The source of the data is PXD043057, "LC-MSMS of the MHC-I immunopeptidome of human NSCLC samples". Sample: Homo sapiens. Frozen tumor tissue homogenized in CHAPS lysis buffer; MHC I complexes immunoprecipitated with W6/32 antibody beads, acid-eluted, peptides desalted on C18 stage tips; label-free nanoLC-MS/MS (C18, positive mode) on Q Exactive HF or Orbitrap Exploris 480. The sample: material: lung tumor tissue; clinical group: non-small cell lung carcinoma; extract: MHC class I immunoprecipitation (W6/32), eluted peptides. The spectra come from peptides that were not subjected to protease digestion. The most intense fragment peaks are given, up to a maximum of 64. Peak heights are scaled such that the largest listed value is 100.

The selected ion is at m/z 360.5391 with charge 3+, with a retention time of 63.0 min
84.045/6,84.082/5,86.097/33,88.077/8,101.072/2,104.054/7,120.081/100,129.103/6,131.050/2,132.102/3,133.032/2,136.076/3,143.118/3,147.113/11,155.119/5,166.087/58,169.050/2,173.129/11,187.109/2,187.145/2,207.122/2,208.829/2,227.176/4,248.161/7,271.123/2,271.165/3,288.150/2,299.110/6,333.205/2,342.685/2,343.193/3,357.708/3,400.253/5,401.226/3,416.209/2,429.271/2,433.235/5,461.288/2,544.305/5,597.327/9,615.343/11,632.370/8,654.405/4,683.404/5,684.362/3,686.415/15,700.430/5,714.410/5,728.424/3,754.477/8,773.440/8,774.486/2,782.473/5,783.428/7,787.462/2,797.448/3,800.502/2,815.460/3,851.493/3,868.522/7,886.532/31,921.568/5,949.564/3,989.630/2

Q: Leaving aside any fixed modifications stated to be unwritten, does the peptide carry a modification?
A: No modifications to list.

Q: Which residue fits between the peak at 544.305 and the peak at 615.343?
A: Observed difference: 71.038. Matching residue: alanine (A). Residue mass: 71.037.

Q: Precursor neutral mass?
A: 1078.595 Da, found by subtracting 1.00728 from the m/z and multiplying the difference by 3.

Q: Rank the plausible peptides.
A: MRQKAVSLF
Certainty: 0.99

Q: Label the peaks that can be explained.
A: imm. F 120.08; y1 166.09; imm. L/I 86.10; a6 686.42; b5 615.34; b5-H2O 597.33; imm. M 104.05; b7-H2O 783.43; imm. Q-NH3 84.05; b4 544.31; b6 714.41; imm. K-NH3 84.08; b7++ 401.23; b6++ 357.71; b2-NH3 271.12; b3 416.21; VS internal 187.11; b2 288.15; imm. Q 101.07